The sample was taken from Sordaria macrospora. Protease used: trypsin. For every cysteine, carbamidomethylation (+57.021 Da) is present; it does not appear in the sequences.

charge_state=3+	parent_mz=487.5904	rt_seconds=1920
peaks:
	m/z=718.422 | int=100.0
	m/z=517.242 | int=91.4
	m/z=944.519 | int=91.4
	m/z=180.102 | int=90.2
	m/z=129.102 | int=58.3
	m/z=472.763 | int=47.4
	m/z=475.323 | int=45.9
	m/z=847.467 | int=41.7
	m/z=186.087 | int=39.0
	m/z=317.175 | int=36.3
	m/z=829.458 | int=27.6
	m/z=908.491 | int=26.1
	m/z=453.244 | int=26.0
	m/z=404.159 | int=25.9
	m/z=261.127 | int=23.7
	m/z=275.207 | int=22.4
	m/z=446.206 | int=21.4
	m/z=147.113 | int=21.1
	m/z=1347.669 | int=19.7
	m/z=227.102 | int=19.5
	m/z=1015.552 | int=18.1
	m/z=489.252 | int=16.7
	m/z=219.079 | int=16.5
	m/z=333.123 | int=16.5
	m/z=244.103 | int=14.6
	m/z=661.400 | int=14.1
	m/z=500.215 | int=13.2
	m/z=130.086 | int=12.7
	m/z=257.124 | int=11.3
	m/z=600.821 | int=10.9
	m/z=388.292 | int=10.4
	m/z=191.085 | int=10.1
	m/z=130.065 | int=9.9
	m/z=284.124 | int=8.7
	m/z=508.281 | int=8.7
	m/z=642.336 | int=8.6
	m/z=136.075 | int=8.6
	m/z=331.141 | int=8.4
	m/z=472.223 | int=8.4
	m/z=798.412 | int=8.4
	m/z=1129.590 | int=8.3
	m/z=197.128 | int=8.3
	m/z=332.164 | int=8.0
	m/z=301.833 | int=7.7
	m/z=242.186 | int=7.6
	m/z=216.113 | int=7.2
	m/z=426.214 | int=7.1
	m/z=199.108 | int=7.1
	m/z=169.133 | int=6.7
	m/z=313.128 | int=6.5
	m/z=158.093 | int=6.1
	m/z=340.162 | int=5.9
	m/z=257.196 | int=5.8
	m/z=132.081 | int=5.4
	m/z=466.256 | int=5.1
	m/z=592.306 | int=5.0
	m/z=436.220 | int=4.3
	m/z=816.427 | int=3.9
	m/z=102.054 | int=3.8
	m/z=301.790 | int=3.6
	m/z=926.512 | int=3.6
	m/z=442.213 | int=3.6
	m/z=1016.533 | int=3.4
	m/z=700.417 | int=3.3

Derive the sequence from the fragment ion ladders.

The neutral mass is 1459.749 Da for the 3+ precursor at m/z 487.5904.

Starting from water plus a proton (19.018), the y series reads from the C-terminus:
y1 147.113: +128.095 = K
y2 275.207: +128.094 = K
y3 388.292: +113.085 = L/I
y4 475.323: +87.031 = S
y5 661.400: +186.077 = W
y6 718.422: +57.022 = G
y7 847.467: +129.045 = E
y8 944.519: +97.052 = P
y9 1015.552: +71.033 = A
y10 1129.590: +114.038 = N
y12 1347.669: +218.079 = a gap that could be A + M(+15.99), or M + S
From the final y ion to the whole peptide (MH+): 113.09 = L/I

b series from the N-terminal end, starting value H+ (1.007):
b2 261.127: +260.120 = a gap that could be L/I + M(+15.99), or P + Y
b3 332.164: +71.037 = A
b4 446.206: +114.042 = N
b5 517.242: +71.036 = A

Between the cleavages of b 261.127 and y 1347.669, by the precursor mass: 147.03 = M(+15.99)

The peptide in the match is IM(+15.99)ANAPEGWSLKK, at 1459.749 Da by calculation. The ladders do not distinguish L from I.

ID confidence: 0.99
Fragment ions:
  147.113 y1
  275.207 y2
  388.292 y3
  475.323 y4
  661.400 y5
  718.422 y6
  847.467 y7
  944.519 y8
  472.763 y8^2+
  1015.552 y9
  508.281 y9^2+
  1129.590 y10
  600.821 y11^2+
  1347.669 y12
  261.127 b2
  332.164 b3
  446.206 b4
  517.242 b5
  129.102 y1-H2O
  130.086 y1-NH3
  257.196 y2-H2O
  700.417 y6-H2O
  829.458 y7-H2O
  926.512 y8-H2O
  592.306 y11-NH3^2+
  197.128 b2-CH4SO
  453.244 b5-CH4SO
  500.215 b5-NH3
  489.252 a5
  466.256 precursor-CH4SO^3+
  158.093 internal-AN-CO
  186.087 internal-AN
  191.085 internal-M(+15.99)A-CO
  199.108 internal-PE-CO
  219.079 internal-M(+15.99)A
  227.102 internal-PE
  242.186 internal-LK
  257.124 internal-ANA
  284.124 internal-PEG
  313.128 internal-GWS-H2O
  331.141 internal-GWS
  333.123 internal-M(+15.99)AN
  404.159 internal-M(+15.99)ANA
  102.054 imm E